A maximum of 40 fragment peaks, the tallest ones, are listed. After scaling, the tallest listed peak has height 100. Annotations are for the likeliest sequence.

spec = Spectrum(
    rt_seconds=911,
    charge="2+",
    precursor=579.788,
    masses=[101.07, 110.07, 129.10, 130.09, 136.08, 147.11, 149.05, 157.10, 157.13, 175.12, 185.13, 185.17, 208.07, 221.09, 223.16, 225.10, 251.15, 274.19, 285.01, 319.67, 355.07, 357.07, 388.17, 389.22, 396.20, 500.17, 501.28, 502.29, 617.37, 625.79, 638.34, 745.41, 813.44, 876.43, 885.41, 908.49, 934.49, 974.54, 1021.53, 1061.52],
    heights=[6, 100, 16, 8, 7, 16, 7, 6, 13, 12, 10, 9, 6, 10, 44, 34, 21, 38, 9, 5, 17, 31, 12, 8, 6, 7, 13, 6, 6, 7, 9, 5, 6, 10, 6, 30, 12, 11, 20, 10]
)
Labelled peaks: 175.12 is y1 | 274.19 is y2 | 389.22 is y3 | 934.49 is y8 | 225.10 is b2 | 101.07 is immonium Q | 110.07 is immonium H
Likeliest peptide: HSQGNFVDVR
Chance of being right: 0.90
Close rivals: none found
Elemental formula: C49H75N17O16; Monoisotopic mass: 1157.5578 Da; Neutral mass: 1157.561 Da; Order taken from the database: H1-S2, Q3-V7

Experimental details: Species of origin: Saccharomyces cerevisiae. Experimental condition: material: mitochondria; genotype: fmp40 deletion; method: Orbitrap Exploris 480, DDA positive mode. The protease here was trypsin. Ions fragmented via HCD.